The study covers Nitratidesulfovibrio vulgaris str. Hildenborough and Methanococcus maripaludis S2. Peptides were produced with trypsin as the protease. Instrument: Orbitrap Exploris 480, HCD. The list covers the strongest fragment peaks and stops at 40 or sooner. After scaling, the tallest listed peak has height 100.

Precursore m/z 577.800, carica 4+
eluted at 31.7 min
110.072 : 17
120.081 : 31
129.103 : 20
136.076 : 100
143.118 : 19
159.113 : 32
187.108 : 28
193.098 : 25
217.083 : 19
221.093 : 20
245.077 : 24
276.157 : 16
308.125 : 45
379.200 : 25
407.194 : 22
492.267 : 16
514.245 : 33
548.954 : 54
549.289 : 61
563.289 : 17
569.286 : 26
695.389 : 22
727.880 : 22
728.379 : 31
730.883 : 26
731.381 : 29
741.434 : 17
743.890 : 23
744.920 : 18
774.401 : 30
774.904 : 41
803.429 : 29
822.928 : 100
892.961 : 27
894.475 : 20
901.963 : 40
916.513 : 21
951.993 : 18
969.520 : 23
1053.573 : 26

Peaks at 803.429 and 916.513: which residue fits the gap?
The interval measures 113.084 and matches leucine or isoleucine (L/I), residue mass 113.084.

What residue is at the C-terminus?
Lysine, written K.

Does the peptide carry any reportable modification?
No, none to report.

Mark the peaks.
276.157 = y2+ +EK, 803.429 = y7+, 916.513 = y8+ +L, 1053.573 = y9+ +H, 730.883 = y12++ +YLM, 774.401 = y13++ +S, 822.928 = y14++ +P, 548.954 = y14+++, 901.963 = y16++ +GT, 187.108 = b2+ +VS, 407.194 = b4+ +GY, 563.289 = b6+ +VG, 129.103 = y1-H2O+, 892.961 = y16-H2O++, 159.113 = a2+, 379.200 = a4+, 193.098 = int. GY-CO, 221.093 = int. GY, 308.125 = int. SGY, 110.072 = H immonium, 136.076 = Y immonium, 549.289 = y14+++ iso1, 731.381 = y12++ iso1, 774.904 = y13++ iso1

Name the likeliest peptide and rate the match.
VSGYVGTPSYLMHLAQKAEEK
Posterior probability: 99%

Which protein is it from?
Phenylacetate-coenzyme A ligase, putative (DVU_3253, Q726B2, Nitratidesulfovibrio vulgaris), residues 180 to 200.

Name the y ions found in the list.
y2, y7, y8, y9, y12, y13, y14 and y16.